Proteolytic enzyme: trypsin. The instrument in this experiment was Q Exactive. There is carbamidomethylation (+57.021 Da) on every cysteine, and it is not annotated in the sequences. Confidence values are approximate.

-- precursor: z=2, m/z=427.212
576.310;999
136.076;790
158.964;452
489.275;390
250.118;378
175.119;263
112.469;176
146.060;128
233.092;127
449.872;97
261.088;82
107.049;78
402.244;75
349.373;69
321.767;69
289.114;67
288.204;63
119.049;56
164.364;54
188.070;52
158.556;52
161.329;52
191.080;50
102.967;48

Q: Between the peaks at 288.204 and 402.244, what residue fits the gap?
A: A residue mass of 114.043, that of asparagine (N), matches the observed gap of 114.040.

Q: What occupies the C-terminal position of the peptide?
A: Arginine, written R.

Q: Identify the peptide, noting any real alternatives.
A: NYSSNIR - secure, 99%

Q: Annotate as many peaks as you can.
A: 136.076 Imm-Y, 175.119 y1, 250.118 a2, 261.088 b2-NH3, 288.204 y2, 289.114 internal SSN, 402.244 y3, 489.275 y4, 576.310 y5

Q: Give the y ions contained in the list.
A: y1, y2, y3, y4 and y5.

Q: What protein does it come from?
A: Alpha-2-macroglobulin domain-containing protein (TPE_2584, S6A540, Treponema pedis), residues 1588 to 1594.

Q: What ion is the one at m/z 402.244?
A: You are looking at y3 at m/z 402.244, which corresponds to the last 3 residues (NIR), charge 1+.

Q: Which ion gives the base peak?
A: The annotation at m/z 576.310 is y5, which stands for the last 5 residues (SSNIR), charge 1+.